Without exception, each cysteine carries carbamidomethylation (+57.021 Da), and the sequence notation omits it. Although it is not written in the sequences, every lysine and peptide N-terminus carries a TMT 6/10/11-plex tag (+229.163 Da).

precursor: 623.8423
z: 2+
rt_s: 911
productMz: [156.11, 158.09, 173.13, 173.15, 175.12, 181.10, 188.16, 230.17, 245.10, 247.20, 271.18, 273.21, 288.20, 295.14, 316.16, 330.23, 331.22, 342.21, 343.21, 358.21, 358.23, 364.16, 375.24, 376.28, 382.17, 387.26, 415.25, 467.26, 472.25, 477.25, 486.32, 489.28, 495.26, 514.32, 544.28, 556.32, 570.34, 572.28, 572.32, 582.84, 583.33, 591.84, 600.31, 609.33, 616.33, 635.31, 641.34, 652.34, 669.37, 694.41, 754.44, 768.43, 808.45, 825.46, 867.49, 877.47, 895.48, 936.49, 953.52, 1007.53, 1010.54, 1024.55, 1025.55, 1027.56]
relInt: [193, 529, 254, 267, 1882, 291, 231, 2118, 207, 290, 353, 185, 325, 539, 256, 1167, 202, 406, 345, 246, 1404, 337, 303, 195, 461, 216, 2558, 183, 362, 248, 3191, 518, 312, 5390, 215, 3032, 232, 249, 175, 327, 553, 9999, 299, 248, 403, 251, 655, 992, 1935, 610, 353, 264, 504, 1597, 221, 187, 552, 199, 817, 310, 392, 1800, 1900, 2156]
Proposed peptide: QGVPM(+15.99)NSLR 99%
Modifications: oxidation on M5
Molecular formula: C49[13C]4H92N15[15N]O16S
Calculated mass: 1245.6702 Da
Explained intensity: 63%
Measured neutral mass: 1245.670 Da
Order not fixed by the main ion series: P4-M5
Peak labels: 591.84 p-CH4SO++, 514.32 b3+, 486.32 a3+, 415.25 b2+, 230.17 intact tag, 669.37 y6-CH4SO+, 175.12 y1+, 825.46 y8-CH4SO+, 358.23 b1+, 330.23 a1+, 694.41 b5-CH4SO+, 895.48 b7-CH4SO+, 158.09 y1-NH3+, 489.28 y4+, 808.45 b6-CH4SO+, 472.25 y4-NH3+, 271.18 y2-NH3+, 288.20 y2+, 375.24 y3+, 768.43 y7-CH4SO+, 358.21 y3-NH3+, 387.26 a2+, 572.32 y5-CH4SO+

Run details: This sample is of Rattus norvegicus origin. Digestion was done with trypsin. Fragmentation was carried out by HCD, with Orbitrap Fusion as the instrument.